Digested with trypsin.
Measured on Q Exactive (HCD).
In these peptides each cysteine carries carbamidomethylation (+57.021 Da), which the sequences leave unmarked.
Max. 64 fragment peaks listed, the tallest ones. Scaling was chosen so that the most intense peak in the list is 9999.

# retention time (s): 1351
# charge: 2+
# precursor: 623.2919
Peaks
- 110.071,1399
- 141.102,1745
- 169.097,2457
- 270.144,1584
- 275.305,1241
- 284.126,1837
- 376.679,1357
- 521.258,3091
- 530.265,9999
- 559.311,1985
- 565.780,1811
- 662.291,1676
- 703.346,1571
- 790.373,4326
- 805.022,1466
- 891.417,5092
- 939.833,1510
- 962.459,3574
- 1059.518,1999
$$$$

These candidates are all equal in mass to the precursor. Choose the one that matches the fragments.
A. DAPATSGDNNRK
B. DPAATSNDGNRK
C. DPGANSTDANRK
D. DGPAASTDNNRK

Answer: A
The counts of b and y ions that match are 8 for A, 6 for B, 1 for C and 1 for D.

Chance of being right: 99%
Fragment assignments:
* 703.346 = y_6
* 790.373 = y_7
* 891.417 = y_8
* 962.459 = y_9
* 1059.518 = y_10
* 530.265 = y_10²⁺
* 565.780 = y_11²⁺
* 284.126 = b_3
* 521.258 = y_10-H2O²⁺
* 141.102 = AP-CO internal
* 169.097 = AP internal
* 270.144 = PAT internal